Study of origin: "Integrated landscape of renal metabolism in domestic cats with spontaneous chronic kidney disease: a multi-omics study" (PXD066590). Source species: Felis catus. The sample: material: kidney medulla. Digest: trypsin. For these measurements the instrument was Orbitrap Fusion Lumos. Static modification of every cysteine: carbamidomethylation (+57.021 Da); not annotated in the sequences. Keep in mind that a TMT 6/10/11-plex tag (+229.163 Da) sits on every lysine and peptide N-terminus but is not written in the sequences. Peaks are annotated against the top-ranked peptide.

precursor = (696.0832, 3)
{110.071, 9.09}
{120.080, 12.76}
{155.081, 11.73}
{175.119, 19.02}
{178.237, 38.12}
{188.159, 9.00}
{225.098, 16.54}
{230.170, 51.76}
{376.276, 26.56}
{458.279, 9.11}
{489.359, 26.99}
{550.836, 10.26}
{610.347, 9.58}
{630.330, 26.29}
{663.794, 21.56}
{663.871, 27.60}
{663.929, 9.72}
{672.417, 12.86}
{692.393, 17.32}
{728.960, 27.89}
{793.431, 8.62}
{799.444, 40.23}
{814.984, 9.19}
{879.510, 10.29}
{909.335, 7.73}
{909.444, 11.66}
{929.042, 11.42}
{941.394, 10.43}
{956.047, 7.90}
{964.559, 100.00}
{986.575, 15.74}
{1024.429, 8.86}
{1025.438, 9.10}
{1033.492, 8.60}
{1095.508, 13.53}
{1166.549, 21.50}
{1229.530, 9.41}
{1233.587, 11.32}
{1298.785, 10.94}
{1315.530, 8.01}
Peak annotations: 230.170 = cleaved tag; 376.276 = y1; 458.279 = b2; 489.359 = y2; 550.836 = b6(2+); 630.330 = b4; 672.417 = y8(2+); 692.393 = b9(2+); 728.960 = y9(2+); 799.444 = b11(2+); 814.984 = y11(2+); 879.510 = y12(2+); 986.575 = y7
Peptide: VEGDLKGPEVDIK - confident
Mods: only the fixed ones
Chemical formula: C85[13C]12H163N18[15N]3O28
Calculated monoisotopic mass: 2085.2290 Da
Share of listed intensity explained: 39%
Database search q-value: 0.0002
From protein: AHNAK nucleoprotein (AHNAK, A0ABI8ARF9)
Precursor neutral mass: 2085.228 Da
Order taken from the database: G3-D4, G7-E9, V10-D11